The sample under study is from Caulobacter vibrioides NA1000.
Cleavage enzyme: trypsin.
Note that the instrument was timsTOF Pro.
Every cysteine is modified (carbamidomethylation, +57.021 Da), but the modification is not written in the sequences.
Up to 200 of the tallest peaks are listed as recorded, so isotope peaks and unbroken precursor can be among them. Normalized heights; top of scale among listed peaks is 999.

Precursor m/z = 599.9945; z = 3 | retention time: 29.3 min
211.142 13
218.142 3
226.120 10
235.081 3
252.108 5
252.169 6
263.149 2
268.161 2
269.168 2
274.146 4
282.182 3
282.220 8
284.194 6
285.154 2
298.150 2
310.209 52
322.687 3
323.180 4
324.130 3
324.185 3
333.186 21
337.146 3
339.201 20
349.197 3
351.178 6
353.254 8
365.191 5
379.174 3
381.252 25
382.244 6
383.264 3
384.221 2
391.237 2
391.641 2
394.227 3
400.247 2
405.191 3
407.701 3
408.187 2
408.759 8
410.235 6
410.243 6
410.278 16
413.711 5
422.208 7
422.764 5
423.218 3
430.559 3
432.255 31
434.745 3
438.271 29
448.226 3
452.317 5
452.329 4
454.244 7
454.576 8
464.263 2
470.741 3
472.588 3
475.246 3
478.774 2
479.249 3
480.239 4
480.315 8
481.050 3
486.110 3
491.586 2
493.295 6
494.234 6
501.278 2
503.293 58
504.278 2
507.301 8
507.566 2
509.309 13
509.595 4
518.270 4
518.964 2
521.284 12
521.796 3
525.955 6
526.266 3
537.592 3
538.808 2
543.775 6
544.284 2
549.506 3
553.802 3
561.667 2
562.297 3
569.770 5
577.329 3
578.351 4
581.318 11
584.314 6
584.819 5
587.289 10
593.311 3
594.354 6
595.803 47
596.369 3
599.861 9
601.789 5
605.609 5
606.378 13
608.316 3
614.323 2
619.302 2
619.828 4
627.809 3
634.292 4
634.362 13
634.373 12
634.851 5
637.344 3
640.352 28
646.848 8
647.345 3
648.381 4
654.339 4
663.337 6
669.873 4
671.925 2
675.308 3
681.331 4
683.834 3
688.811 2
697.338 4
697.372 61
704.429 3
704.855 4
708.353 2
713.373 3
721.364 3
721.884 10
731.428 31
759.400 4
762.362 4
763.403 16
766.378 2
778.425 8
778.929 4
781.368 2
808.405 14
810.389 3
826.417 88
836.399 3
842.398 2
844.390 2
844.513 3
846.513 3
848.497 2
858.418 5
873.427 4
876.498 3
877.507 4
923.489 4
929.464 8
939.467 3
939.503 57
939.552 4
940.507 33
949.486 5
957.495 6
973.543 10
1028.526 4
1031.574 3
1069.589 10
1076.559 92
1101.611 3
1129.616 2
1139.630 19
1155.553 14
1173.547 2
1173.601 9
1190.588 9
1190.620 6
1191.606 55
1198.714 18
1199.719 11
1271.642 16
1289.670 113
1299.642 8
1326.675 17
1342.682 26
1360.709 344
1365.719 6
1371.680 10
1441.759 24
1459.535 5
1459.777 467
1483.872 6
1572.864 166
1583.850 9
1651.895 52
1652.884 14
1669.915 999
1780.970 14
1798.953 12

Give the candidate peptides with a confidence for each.
GAPLVAVNHLEGHAVSAR, probability 99%

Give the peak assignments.
333.186 is y3+ +SAR; 432.255 is y4+ +V; 503.293 is y5+ +A; 640.352 is y6+ +H; 697.372 is y7+ +G; 826.417 is y8+ +E; 413.711 is y8++; 939.503 is y9+ +L; 1076.559 is y10+ +H; 595.803 is y11++ +N; 1289.670 is y12+ +V; 1360.709 is y13+ +A; 1459.777 is y14+ +V; 1572.864 is y15+ +L; 1669.915 is y16+ +P; 226.120 is b3+ +GAP; 339.201 is b4+ +L; 438.271 is b5+ +V; 509.309 is b6+ +A; 1101.611 is b11+; 808.405 is y8-H2O+; 587.289 is y11-NH3++; 1441.759 is y14-H2O+; 721.884 is y14-NH3++; 778.425 is y15-NH3++; 1651.895 is y16-H2O+; 410.278 is a5+; 211.142 is int(PL); 252.108 is int(NH); 282.182 is int(APL); 284.194 is int(LVA); 285.154 is int(AVN); 324.130 is int(EGH); 351.178 is int(VNH); 365.191 is int(NHL); 381.252 is int(APLV); 383.264 is int(LVAV); 384.221 is int(VAVN); 464.263 is int(VNHL); 480.315 is int(PLVAV); 494.234 is int(NHLE); 778.929 is y15-NH3++ iso1; 940.507 is y9+ iso1

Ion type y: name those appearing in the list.
y3, y4, y5, y6, y7, y8, y9, y10, y11, y12, y13, y14, y15 and y16.

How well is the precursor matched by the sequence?
Taking 599.9955 as the calculated m/z, the error equals -1.6 ppm.